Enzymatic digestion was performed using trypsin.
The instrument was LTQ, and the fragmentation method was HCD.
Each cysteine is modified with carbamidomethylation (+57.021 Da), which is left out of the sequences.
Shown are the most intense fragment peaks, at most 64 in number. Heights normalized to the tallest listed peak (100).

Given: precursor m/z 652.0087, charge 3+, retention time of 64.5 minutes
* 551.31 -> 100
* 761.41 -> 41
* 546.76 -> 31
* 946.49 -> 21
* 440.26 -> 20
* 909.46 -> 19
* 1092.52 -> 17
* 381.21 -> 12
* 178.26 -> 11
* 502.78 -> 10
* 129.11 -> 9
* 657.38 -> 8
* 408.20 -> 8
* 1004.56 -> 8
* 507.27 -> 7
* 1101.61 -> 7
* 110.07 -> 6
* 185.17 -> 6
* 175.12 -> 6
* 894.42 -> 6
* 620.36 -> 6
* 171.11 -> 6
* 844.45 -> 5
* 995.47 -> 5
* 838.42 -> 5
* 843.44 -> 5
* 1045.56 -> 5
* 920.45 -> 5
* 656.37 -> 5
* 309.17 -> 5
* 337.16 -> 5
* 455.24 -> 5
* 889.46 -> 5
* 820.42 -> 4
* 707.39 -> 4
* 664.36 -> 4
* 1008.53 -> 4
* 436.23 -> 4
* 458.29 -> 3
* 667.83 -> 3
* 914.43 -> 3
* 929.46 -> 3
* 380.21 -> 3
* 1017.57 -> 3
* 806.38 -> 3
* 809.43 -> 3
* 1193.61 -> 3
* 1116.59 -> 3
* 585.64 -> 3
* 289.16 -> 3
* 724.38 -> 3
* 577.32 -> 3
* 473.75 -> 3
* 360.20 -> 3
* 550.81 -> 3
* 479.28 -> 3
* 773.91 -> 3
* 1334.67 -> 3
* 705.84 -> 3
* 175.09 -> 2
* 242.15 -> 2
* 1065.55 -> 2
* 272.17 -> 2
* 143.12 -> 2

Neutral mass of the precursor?
Neutral mass = 3 × (m/z − 1.00728) = 1953.004 Da.

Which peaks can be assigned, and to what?
y_1 +R at 175.12, y_2 +P at 272.17, y_4 +PA at 440.26, y_5 +H at 577.32, y_5^2 at 289.16, y_6 +S at 664.36, y_7 +P at 761.41, y_7^2 at 381.21, y_8 +Q at 889.46, y_9 +G at 946.49, y_9^2 at 473.75, y_10 +V at 1045.56, y_11 +A at 1116.59, y_13 +SM at 1334.67, y_13^2 at 667.83, y_14^2 +I at 724.38, y_15^2 +V at 773.91, y_16^2 +A at 809.43, y_17^3 +H at 585.64, b_4 at 337.16, b_5 +A at 408.20, b_6 +V at 507.27, b_7 +I at 620.36, b_8 +S at 707.39, b_9 +M at 838.42, b_10 +A at 909.46, b_10^2 at 455.24, b_11 +V at 1008.53, b_12 +G at 1065.55, b_13 +Q at 1193.61, y_8-H2O^2 at 436.23, y_9-NH3 at 929.46, b_9-H2O at 820.42, a_4 at 309.17, a_5 at 380.21, a_6 at 479.28, AV-CO internal at 143.12, AV internal at 171.11, H immonium at 110.07

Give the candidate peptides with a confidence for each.
AAGHAVISMAVGQPSHPAPR
Estimated probability: 0.99
Not ruled out: -